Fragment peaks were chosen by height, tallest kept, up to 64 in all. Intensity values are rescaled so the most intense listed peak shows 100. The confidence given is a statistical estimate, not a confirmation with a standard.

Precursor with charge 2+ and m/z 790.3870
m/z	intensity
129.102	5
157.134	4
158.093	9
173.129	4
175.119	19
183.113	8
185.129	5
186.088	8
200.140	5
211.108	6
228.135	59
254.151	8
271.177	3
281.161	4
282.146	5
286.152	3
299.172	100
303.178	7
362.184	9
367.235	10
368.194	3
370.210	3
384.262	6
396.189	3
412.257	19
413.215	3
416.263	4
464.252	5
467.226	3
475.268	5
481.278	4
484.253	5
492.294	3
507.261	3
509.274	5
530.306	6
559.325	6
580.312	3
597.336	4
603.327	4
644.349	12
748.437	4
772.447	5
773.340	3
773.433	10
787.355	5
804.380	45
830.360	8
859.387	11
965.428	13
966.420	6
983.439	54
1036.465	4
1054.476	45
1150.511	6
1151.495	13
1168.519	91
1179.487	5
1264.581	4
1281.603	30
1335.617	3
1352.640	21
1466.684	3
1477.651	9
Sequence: none found
Precursor neutral mass: 1578.759 Da

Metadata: Taxon: Borreliella burgdorferi. Conditions of this sample: run type: fraction series; strain: B31-5A4; extract: total proteome, high pH reversed-phase fractionation; fraction: fraction 10.